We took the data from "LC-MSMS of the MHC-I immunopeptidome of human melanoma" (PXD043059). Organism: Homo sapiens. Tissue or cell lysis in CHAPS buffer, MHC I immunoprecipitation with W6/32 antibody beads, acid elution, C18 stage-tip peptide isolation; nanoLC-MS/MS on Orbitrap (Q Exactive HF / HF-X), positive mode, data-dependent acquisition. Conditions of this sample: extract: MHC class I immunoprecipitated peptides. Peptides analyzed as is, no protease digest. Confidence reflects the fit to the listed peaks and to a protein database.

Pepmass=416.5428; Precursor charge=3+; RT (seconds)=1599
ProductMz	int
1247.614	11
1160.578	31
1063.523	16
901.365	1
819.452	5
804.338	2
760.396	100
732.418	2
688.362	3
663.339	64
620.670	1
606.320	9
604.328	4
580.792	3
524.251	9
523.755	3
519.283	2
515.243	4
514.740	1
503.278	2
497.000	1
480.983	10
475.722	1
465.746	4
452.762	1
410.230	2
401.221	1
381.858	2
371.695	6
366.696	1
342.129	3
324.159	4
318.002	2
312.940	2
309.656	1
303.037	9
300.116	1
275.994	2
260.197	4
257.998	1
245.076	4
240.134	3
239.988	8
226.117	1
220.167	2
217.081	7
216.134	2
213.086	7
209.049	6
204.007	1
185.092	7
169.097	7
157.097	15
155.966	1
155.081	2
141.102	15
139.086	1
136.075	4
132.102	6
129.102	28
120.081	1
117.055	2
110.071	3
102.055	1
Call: SPDESKTNEKL
ID confidence: very strong, 99%
Chemical formula: C51H86N14O22
Monoisotopic mass: 1246.6041 Da
Matched intensity: 26%
Bond coverage: 9 of 10
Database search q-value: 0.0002
Organism: Homo sapiens
Observed mass: 1246.607 Da
Residues the ladder does not order: N8-E9
Marked peaks: 132.102: y1, 260.197: y2, 503.278: y4, 604.328: y5, 732.418: y6, 819.452: y7, 410.230: y7^2+, 1063.523: y9, 1160.578: y10, 580.792: y10^2+, 185.092: b2, 300.116: b3, 401.221: y7-H2O^2+, 465.746: y8-H2O^2+, 523.755: y9-NH3^2+, 157.097: a2, 1247.614: parent, 342.129: internal PDE, 102.055: E immonium